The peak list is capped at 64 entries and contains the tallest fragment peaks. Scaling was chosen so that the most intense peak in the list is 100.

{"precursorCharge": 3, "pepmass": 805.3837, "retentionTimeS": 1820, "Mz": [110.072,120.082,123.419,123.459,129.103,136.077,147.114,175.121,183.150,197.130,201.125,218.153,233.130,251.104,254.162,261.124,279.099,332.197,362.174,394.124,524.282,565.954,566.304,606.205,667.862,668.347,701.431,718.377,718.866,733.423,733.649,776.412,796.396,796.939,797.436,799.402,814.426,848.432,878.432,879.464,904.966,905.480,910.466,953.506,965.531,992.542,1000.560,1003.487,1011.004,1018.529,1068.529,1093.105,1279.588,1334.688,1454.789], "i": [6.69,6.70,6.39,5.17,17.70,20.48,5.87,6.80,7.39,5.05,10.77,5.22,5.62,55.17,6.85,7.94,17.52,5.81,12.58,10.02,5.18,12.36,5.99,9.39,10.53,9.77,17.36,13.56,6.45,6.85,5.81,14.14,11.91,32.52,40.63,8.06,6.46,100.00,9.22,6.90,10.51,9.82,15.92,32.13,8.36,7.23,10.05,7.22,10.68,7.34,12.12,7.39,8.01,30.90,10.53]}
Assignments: y14^2 848.432, a2 251.104, y16^2 953.506, y11 1334.688, imm Y 136.077, y1-H2O 129.103, b2 279.099, y12^2 718.377, internal PYT 362.174, y18^2 1068.529, y17^2 1011.004, y15^2 904.966, b3 394.124, b5 606.205, internal PY 261.124, y1 147.114, internal PY-CO 233.130
Proposed sequence: DYDDPLPYTPAWQERYTGVK, probable, 90%
Chemical formula: C111H156N26O35
Calculated monoisotopic mass: 2413.1226 Da
Explained intensity: 50%
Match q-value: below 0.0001
From protein: nitrate reductase (quinone) (DEACI_1355, A0A8S0WF62)
Organism: Acididesulfobacillus acetoxydans
Neutral mass: 2413.129 Da
Residues the ladder does not order: D1-Y2, P7-Y8, P10-V19

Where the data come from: Species sampled: Acididesulfobacillus acetoxydans. Sample conditions: strain: DSM 29876; material: cells; medium: anoxic basal medium with glycerol and yeast extract; time: mid-exponential phase; treatment: nitrate as electron acceptor (20 mM nitrate). Proteins were subjected to digestion with trypsin. Tandem mass spectra were obtained on Orbitrap Exploris 480 by means of HCD fragmentation.